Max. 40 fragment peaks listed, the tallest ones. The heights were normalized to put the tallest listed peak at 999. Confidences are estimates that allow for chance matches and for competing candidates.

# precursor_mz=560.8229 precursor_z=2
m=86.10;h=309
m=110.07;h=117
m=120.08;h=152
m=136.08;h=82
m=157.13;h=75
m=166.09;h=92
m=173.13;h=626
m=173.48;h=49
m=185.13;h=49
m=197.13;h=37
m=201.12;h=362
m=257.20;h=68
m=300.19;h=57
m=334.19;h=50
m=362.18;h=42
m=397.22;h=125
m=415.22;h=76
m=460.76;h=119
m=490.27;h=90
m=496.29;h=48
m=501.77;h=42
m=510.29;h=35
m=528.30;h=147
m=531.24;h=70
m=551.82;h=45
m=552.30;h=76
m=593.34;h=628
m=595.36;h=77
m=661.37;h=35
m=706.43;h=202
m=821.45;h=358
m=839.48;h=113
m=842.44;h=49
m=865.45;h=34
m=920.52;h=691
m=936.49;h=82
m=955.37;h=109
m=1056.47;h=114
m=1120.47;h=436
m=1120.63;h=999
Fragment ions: 397.22 is y3 +HQL; 496.29 is y4 +V; 593.34 is y5 +P; 706.43 is y6 +L; 821.45 is y7 +D; 920.52 is y8 +V; 460.76 is y8²⁺; 201.12 is b2 +SI; 300.19 is b3 +V; 415.22 is b4 +D; 528.30 is b5 +L; 510.29 is b5-H2O; 173.13 is a2; 551.82 is precursor-H2O²⁺; 1120.63 is precursor; 197.13 is internal PV; 334.19 is internal PVH; 86.10 is imm. L/I; 110.07 is imm. H
Sequence: SIVDLPVHQL (0.99)
Mods: none
Molecular formula: C51H85N13O15
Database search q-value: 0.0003
Protein: F-box/WD repeat-containing protein 7 (FBXW7, Q969H0)
Species: Homo sapiens
Stretches of unproven order: S1-I2, H8-L10

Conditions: The sample under study is from Homo sapiens. Recorded for this sample: run type: fraction series; strain: SK-N-MC expressing HLA-A*02:01; material: cells; health: Ewing sarcoma; treatment: untreated; extract: HLA class I peptides (bb7.2 immunoprecipitation); fraction: 5. The workflow contained no protease digestion step. Instrument for these spectra: Orbitrap Fusion.